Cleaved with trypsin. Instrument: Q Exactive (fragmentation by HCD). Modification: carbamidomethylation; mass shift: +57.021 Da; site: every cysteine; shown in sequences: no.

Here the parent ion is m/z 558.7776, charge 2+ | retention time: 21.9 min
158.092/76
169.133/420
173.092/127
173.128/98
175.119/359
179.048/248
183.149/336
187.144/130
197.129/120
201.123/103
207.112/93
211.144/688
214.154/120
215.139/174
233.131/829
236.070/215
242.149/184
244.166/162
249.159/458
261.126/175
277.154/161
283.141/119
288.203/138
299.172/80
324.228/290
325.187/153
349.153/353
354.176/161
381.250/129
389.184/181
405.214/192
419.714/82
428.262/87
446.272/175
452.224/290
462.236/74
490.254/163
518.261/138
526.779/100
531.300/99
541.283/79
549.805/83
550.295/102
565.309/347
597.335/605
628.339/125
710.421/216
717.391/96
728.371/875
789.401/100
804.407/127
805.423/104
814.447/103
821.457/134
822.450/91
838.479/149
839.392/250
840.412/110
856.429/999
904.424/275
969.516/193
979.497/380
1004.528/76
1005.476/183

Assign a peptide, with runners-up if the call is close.
#1 M(ox)LQYINYR [0.99]

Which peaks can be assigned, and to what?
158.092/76 y1-NH3
169.133/420 unknown
173.092/127 unknown
173.128/98 unknown
175.119/359 y1
179.048/248 unknown
183.149/336 unknown
187.144/130 unknown
197.129/120 b2-CH4SO
201.123/103 unknown
207.112/93 unknown
211.144/688 unknown
214.154/120 unknown
215.139/174 unknown
233.131/829 a2
236.070/215 unknown
242.149/184 unknown
244.166/162 unknown
249.159/458 unknown
261.126/175 b2
277.154/161 unknown
283.141/119 unknown
288.203/138 unknown
299.172/80 unknown
324.228/290 unknown
325.187/153 b3-CH4SO
349.153/353 unknown
354.176/161 unknown
381.250/129 unknown
389.184/181 b3
405.214/192 int. LQY
419.714/82 unknown
428.262/87 unknown
446.272/175 unknown
452.224/290 y3
462.236/74 unknown
490.254/163 unknown
518.261/138 unknown
526.779/100 precursor-CH4SO^2
531.300/99 unknown
541.283/79 unknown
549.805/83 unknown
550.295/102 unknown
565.309/347 y4
597.335/605 unknown
628.339/125 unknown
710.421/216 unknown
717.391/96 unknown
728.371/875 y5
789.401/100 unknown
804.407/127 unknown
805.423/104 unknown
814.447/103 unknown
821.457/134 unknown
822.450/91 unknown
838.479/149 unknown
839.392/250 unknown
840.412/110 unknown
856.429/999 y6
904.424/275 unknown
969.516/193 y7
979.497/380 unknown
1004.528/76 unknown
1005.476/183 unknown